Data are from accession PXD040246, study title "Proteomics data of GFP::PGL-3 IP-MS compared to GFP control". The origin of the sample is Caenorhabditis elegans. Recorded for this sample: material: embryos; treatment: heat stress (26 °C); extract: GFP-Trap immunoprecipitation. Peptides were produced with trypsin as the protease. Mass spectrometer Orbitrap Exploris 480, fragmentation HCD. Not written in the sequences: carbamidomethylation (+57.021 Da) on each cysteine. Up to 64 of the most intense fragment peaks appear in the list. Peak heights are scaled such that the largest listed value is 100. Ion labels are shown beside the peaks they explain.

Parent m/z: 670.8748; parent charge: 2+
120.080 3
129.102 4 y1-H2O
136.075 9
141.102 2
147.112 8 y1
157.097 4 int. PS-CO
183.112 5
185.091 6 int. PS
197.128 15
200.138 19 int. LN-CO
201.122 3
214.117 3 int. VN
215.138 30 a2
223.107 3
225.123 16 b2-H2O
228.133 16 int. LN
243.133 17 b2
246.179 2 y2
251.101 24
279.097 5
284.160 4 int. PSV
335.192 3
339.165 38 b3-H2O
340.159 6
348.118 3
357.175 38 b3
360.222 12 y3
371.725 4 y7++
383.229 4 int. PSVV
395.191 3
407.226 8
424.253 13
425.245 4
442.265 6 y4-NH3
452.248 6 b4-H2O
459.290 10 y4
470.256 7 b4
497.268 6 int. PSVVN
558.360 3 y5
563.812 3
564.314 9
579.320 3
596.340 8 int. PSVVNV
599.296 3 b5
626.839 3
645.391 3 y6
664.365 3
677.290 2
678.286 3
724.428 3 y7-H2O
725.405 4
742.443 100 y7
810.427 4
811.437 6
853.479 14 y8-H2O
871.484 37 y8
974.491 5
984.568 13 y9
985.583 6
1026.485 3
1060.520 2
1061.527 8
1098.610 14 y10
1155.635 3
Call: ELNIEPSVVNVK, 99%
PTMs: none
Chemical formula: C59H101N15O20
Calculated mass: 1339.7347 Da
Mass error: +0.2 ppm
Intensity explained: 72%
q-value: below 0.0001
Neutral mass: 1339.735 Da